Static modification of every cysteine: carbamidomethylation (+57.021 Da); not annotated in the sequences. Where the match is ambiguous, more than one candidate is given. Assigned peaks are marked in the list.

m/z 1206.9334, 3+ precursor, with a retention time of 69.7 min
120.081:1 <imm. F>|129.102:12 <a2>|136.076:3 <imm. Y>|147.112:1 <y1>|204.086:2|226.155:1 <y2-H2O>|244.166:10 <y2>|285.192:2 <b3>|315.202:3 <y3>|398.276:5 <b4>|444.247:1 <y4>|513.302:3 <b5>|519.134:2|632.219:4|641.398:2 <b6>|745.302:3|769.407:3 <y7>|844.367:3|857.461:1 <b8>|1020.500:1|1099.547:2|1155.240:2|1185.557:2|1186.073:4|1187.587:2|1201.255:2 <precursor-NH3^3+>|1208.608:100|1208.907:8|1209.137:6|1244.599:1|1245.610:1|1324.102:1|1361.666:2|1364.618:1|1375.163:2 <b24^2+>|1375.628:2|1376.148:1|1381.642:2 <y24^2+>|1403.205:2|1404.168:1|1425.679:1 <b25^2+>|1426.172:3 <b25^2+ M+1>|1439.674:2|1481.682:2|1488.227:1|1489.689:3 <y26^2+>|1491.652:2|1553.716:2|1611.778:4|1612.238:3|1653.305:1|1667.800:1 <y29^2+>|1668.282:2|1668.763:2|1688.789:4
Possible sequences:
1. GVKIDKTDYMVGSYGPRAEEYEFLTPVEEAPK, probability 0.90
Modified residues: none | Formula: C163H248N38O53S | Precursor mass error: +5.1 ppm | Share of listed intensity explained: 25% | Backbone bonds with an ion: 11 of 31 | Protein match: Rho GDP-dissociation inhibitor 1 (ARHGDIA, P52565) | Protein positions: 136-167 | Organism: Homo sapiens | Precursor neutral mass: 3617.778 Da | Residues whose order the peaks leave open: G1-K3, T7-D8, Y9-L24, P26-E28

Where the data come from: This one is from Homo sapiens. Sample details: extract: whole proteome; method: triplex SILAC (light/medium/heavy), basic reversed-phase fractionation, Q Exactive; silac mix: light DMSO, medium lenalidomide 1 uM, heavy lenalidomide 10 uM; fraction: 06. Proteins were subjected to digestion with trypsin. Fragmentation used: HCD.